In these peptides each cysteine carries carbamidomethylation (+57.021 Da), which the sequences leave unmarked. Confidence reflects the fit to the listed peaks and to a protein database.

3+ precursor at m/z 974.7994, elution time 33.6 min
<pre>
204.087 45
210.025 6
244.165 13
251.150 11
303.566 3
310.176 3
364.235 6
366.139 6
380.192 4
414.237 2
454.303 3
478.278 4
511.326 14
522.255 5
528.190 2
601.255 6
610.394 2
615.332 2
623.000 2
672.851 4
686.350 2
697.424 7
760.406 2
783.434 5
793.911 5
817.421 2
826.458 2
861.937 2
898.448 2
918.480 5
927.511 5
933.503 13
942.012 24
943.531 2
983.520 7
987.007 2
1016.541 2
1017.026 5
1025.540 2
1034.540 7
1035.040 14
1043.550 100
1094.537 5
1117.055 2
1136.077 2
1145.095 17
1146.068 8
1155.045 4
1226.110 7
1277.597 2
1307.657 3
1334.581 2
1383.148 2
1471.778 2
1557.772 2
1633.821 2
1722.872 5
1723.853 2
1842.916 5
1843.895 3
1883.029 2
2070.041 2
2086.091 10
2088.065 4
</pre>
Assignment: LHINHNNLTESVGPLPK, glycosylated (about 1038 Da of glycan, composition uncertain), taking the precursor as the M+1 isotope peak, probability 0.90
Observed mass: 2921.376 Da
Interpreted peaks:
<pre>
204.087 45 = oxonium HexNAc
210.025 6 = n/a
244.165 13 = y2
251.150 11 = b2
303.566 3 = n/a
310.176 3 = n/a
364.235 6 = b3
366.139 6 = oxonium HexHexNAc
380.192 4 = n/a
414.237 2 = n/a
454.303 3 = y4
478.278 4 = b4
511.326 14 = y5
522.255 5 = n/a
528.190 2 = oxonium Hex2HexNAc
601.255 6 = n/a
610.394 2 = y6
615.332 2 = b5
623.000 2 = n/a
672.851 4 = n/a
686.350 2 = n/a
697.424 7 = y7
760.406 2 = y14^2
783.434 5 = n/a
793.911 5 = n/a
817.421 2 = n/a
826.458 2 = y8
861.937 2 = n/a
898.448 2 = n/a
918.480 5 = n/a
927.511 5 = y9
933.503 13 = n/a
942.012 24 = Y0^2
943.531 2 = n/a
983.520 7 = n/a
987.007 2 = n/a
1016.541 2 = n/a
1017.026 5 = n/a
1025.540 2 = n/a
1034.540 7 = n/a
1035.040 14 = n/a
1043.550 100 = Y1^2
1094.537 5 = n/a
1117.055 2 = n/a
1136.077 2 = n/a
1145.095 17 = Y2^2
1146.068 8 = n/a
1155.045 4 = n/a
1226.110 7 = Y3^2
1277.597 2 = n/a
1307.657 3 = n/a
1334.581 2 = n/a
1383.148 2 = n/a
1471.778 2 = n/a
1557.772 2 = n/a
1633.821 2 = n/a
1722.872 5 = n/a
1723.853 2 = n/a
1842.916 5 = n/a
1843.895 3 = n/a
1883.029 2 = Y0
2070.041 2 = n/a
2086.091 10 = Y1
2088.065 4 = n/a
</pre>

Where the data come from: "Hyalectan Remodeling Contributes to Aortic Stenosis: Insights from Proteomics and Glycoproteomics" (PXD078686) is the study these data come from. Sample organism: Homo sapiens. The sample: material: aortic valve leaflet; extract: 4 M guanidine hydrochloride extract (core matrisome), deglycosylated. Digestion of the proteins employed trypsin. Instrument: Q Exactive HF; fragmentation: HCD.